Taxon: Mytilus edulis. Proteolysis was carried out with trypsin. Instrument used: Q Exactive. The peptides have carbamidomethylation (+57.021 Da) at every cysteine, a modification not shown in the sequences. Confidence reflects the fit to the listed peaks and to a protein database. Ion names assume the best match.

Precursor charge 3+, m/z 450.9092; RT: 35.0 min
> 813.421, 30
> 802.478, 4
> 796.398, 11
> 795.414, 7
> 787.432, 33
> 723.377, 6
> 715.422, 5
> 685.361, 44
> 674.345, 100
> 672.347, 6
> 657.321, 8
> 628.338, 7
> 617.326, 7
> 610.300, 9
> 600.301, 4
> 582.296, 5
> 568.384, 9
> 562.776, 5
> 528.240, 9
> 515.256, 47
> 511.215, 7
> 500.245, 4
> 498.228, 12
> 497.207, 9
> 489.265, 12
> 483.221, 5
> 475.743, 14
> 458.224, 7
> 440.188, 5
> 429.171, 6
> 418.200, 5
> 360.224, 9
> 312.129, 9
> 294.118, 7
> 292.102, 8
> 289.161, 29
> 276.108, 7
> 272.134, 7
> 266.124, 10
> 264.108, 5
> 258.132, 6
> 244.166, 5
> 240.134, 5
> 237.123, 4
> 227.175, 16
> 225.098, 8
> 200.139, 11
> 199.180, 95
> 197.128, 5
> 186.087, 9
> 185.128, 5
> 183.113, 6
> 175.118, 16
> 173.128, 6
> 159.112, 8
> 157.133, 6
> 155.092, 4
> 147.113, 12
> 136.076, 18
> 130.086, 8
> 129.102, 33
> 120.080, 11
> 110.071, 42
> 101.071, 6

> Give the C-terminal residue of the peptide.
R (arginine).

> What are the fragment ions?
{"101.071": "Imm-Q", "110.071": "Imm-H", "175.118": "y1", "186.087": "QG internal", "199.180": "a2", "225.098": "SH internal", "227.175": "b2", "258.132": "y4^2+", "266.124": "HQ internal", "272.134": "y2-NH3", "289.161": "y2", "294.118": "SSH-H2O internal", "312.129": "SSH internal", "418.200": "y3", "440.188": "SSHQ internal", "475.743": "y8^2+", "498.228": "y4-NH3", "515.256": "y4", "562.776": "y10^2+", "628.338": "y5", "685.361": "y6", "723.377": "b7", "795.414": "y7-H2O", "796.398": "y7-NH3", "813.421": "y7"}

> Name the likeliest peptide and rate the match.
LLSSHQGLPENR (confidence 0.99)

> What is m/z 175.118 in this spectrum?
For m/z 175.118, the assignment is y1: the last residue (R), charge 1+.